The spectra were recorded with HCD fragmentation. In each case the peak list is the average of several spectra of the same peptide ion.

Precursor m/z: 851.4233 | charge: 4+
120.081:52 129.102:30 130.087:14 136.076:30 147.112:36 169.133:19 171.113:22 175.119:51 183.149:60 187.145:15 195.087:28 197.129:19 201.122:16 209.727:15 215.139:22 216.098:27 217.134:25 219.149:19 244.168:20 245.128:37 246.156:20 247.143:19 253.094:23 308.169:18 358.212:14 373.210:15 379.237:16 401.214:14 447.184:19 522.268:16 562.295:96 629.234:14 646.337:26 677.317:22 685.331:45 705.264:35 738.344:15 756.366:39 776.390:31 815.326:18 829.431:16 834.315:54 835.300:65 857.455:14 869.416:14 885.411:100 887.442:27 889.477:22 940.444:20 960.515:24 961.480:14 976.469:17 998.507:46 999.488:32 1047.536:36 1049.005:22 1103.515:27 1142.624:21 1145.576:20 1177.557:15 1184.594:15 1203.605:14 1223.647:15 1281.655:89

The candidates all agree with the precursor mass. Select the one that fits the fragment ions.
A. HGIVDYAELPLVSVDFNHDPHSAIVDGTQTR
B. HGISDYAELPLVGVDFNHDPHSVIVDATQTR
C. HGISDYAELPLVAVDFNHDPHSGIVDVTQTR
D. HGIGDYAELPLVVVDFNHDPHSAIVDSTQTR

A.

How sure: near certain, 99%
Peaks accounted for:
175.119	y1
562.295	y5
677.317	y6
776.390	y7
889.477	y8
960.515	y9
1047.536	y10
1184.594	y11
1281.655	y12
999.488	y27³⁺
195.087	b2
308.169	b3
522.268	b5
685.331	b6
756.366	b7
885.411	b8
998.507	b9
1145.576	y21-H2O²⁺
171.113	internal GI
253.094	internal HD
120.081	immonium F
136.076	immonium Y